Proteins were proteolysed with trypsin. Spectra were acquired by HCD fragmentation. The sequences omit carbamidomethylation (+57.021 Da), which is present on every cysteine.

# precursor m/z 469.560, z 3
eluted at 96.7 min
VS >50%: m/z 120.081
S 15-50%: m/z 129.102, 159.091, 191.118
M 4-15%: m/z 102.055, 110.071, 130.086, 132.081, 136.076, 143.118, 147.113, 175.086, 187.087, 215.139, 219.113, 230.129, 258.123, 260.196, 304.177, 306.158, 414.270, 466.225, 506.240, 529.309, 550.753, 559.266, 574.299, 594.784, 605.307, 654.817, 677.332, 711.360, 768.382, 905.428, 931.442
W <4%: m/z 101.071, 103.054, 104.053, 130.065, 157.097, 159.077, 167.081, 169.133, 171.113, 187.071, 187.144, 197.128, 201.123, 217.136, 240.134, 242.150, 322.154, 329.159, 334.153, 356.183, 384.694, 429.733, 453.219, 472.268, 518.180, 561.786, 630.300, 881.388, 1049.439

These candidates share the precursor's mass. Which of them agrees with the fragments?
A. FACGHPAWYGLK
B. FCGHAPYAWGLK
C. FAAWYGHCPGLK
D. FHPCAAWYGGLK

The answer is C, FAAWYGHCPGLK.

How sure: 0.99
Explained peaks: Imm-H (110.071), Imm-F (120.081), y1-18 (129.102), y1-17 (130.086), Imm-Y (136.076), internal GL-28 (143.118), y1 (147.113), Imm-W (159.091), internal GL (171.113), a2 (191.118), b2 (219.113), internal AW-28 (230.129), internal AW (258.123), y2 (260.196), internal AAW (329.159), y6^2 (356.183), y7^2 (384.694), y4 (414.270), y8^2 (466.225), internal YGHC (518.180), y9-17^2 (550.753), y9^2 (559.266), y5 (574.299), y10^2 (594.784), y11^2 (630.300), y6 (711.360), y7 (768.382), y8 (931.442)